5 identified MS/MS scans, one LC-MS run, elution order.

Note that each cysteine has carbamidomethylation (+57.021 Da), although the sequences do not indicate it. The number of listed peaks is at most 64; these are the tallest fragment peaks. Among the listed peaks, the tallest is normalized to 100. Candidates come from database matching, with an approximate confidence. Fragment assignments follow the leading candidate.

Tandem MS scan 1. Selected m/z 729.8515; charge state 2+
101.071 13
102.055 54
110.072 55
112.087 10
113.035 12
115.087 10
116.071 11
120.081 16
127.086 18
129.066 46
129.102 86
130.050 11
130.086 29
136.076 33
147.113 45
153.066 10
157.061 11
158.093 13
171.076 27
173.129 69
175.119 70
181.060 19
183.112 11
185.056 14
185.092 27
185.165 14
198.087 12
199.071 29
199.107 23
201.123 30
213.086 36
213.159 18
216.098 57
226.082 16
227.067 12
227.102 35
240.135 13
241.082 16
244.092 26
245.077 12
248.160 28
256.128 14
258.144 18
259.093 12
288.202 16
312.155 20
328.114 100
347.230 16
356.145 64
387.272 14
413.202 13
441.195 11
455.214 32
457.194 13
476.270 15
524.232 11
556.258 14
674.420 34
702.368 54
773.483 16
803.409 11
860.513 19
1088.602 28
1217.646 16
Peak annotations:
  147.113 y1 +K
  248.160 y2 +T
  347.230 y3 +V
  476.270 y4 +E
  702.368 y6 +PE
  803.409 y7 +T
  216.098 b2 +TN
  129.102 y1-H2O
  130.086 y1-NH3
  198.087 b2-H2O
  199.071 b2-NH3
  102.055 imm(E)
Candidates, best first:
- TNPDDLTPEEVTK, 99%
Cleavages seen: 7 of 12
Residues whose order the peaks leave open: T1-N2, P3-L6, P8-E9

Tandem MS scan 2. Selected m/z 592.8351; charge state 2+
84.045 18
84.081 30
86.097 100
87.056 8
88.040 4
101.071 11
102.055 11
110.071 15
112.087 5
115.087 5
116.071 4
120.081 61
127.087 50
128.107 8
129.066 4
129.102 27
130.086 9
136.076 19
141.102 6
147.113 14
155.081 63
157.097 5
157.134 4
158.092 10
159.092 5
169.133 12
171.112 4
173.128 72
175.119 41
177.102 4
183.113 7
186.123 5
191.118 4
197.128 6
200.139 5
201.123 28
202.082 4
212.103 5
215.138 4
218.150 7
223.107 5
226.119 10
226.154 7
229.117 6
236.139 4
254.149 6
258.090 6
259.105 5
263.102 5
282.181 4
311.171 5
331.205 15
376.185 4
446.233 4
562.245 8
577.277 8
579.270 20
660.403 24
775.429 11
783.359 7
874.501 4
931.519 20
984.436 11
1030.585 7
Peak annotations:
  175.119 y1 +R
  660.403 y6
  775.429 y7 +D
  874.501 y8 +V
  931.519 y9 +G
  1030.585 y10 +V
  155.081 b2 +GP
  254.149 b3 +V
  311.171 b4 +G
  158.092 y1-NH3
  236.139 b3-H2O
  127.087 a2
  226.154 a3
  86.097 imm(L/I)
  88.040 imm(D)
  112.087 imm(R-NH3)
Candidates, best first:
- GPVGVDGLLTTR, 99%
Cleavages seen: 6 of 11
Residues whose order the peaks leave open: G1-P2, G7-T11

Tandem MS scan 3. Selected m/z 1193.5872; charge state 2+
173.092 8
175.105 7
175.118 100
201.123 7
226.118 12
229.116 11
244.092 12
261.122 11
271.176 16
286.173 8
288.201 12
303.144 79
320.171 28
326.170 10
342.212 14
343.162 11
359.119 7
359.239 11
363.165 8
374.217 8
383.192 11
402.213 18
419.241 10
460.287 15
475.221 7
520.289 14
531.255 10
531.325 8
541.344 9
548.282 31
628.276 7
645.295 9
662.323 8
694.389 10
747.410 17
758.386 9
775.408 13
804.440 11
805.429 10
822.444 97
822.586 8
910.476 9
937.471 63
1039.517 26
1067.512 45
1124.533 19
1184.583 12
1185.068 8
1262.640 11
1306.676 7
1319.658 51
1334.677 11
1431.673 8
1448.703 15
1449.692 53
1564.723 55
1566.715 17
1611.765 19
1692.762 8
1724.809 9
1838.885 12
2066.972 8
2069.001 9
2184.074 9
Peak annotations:
  175.118 y1 +R
  288.201 y2 +I
  359.239 y3 +A
  460.287 y4 +T
  531.325 y5 +A
  694.389 y6 +Y
  822.444 y7 +Q
  937.471 y8 +D
  1262.640 y11 +PLD
  1319.658 y12 +G
  1448.703 y13 +E
  1611.765 y14 +Y
  1838.885 y16 +NL
  320.171 b2 +YR
  419.241 b3 +V
  548.282 b4 +E
  662.323 b5 +N
  775.408 b6 +L
  1067.512 b8 +YE
  1124.533 b9 +G
  1334.677 b11 +PL
  1449.692 b12 +D
  1564.723 b13 +D
  271.176 y2-NH3
  342.212 y3-NH3
  804.440 y7-H2O
  303.144 b2-NH3
  402.213 b3-NH3
  531.255 b4-NH3
  645.295 b5-NH3
  758.386 b6-NH3
  1431.673 b12-H2O
  520.289 a4
  747.410 a6
  1039.517 a8
  1306.676 a11
  1184.583 precursor-H2O++
  1185.068 precursor-NH3++
  173.092 internal AT
  201.123 internal VE-CO
  229.116 internal VE
  244.092 internal EN
  286.173 internal TAI
  326.170 internal PLD
  343.162 internal VEN
  359.119 internal DDQ
  363.165 internal QYA
  383.192 internal GPLD
Candidates, best first:
- YRVENLYEGPLDDQYATAIR, 99%
Cleavages seen: 17 of 19
Residues whose order the peaks leave open: Y1-R2, P10-L11

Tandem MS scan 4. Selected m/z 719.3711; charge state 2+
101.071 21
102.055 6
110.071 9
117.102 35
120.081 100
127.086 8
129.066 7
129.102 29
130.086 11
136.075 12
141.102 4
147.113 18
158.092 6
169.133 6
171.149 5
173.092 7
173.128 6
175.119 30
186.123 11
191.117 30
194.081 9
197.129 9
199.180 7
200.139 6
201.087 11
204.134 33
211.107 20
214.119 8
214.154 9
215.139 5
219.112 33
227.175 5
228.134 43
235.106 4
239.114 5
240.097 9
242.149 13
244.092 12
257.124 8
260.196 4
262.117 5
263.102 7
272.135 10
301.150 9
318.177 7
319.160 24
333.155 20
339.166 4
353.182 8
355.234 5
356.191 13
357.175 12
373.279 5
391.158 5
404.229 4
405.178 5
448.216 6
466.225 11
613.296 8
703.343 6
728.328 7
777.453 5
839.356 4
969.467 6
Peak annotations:
  147.113 y1 +K
  204.134 y2 +G
  318.177 y3 +N
  228.134 b2 +VQ
  357.175 b3 +E
  129.102 y1-H2O
  130.086 y1-NH3
  186.123 y2-H2O
  301.150 y3-NH3
  448.216 y4-NH3
  211.107 b2-NH3
  339.166 b3-H2O
  200.139 a2
  355.234 internal LLQ
  391.158 internal QDF
  101.071 imm(Q)
  102.055 imm(E)
  120.081 imm(F)
Candidates, best first:
- VQELLQDFFNGK, 90%
Cleavages seen: 5 of 11
Residues whose order the peaks leave open: V1-Q2, L4-F9

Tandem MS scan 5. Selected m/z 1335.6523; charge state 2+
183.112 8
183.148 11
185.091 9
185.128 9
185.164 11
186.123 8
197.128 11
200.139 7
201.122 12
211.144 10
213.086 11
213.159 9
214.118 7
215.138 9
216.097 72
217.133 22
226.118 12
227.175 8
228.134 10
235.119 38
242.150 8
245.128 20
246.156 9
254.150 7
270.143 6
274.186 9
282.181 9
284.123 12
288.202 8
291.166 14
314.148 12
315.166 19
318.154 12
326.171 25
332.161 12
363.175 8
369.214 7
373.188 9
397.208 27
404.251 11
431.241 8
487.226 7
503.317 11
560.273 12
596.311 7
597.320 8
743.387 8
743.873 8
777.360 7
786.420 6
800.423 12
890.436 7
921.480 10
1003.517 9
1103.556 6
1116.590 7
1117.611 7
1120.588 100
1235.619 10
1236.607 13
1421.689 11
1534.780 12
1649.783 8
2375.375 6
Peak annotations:
  246.156 y2 +AR
  1120.588 y9
  1235.619 y10 +D
  1421.689 y11 +W
  1534.780 y12 +L
  216.097 b2 +TN
  315.166 b3 +V
  1103.556 y9-NH3
  314.148 internal PFS-H2O
  332.161 internal PFS
  373.188 internal PFQ
  487.226 internal PFQN
  560.273 internal PFSLD
Candidates, best first:
- TNVFDPFSLDLWDPFQNFQLAR, 90%
Cleavages seen: 7 of 21
Residues whose order the peaks leave open: T1-N2, F4-D10, P14-L20, A21-R22

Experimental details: The peptides result from digestion with trypsin. Fragmentation used: HCD.